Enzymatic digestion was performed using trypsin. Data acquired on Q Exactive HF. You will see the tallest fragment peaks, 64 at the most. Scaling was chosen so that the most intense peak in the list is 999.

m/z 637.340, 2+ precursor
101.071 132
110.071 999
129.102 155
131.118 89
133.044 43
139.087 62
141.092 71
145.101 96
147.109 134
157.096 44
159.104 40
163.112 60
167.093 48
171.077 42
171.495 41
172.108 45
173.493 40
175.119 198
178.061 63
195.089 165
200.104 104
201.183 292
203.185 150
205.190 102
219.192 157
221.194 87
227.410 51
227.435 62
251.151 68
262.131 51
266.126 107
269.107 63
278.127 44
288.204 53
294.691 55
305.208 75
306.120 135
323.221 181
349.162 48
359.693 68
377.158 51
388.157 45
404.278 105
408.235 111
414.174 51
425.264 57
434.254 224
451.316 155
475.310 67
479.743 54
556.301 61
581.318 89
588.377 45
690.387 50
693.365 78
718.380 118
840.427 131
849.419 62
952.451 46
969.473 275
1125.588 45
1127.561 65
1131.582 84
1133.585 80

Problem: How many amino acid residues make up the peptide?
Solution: 7 residues long.

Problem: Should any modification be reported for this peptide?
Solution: Yes, an iTRAQ 8-plex tag on the N-terminus.

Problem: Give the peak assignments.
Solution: y1 +R (175.12), y2 +L (288.20), y3 +H (425.26), y4 +M (556.30), y5 +H (693.37), y6 +F (840.43), b1 +(itraq8)-E (434.25), b2 +F (581.32), b3 +H (718.38), b4 +M (849.42), y3-NH3 (408.24), a3 (690.39), immonium H (110.07)

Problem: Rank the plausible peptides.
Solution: (itraq8)-EFHMHLR (confidence 99%)

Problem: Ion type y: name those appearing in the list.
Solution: y1, y2, y3, y4, y5 and y6.

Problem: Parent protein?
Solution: Uncharacterized protein (LOC102189753, A0A452FKE5), residues 813 to 819; it is shared, with other genes numbering 1.

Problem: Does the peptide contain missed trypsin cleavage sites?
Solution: None.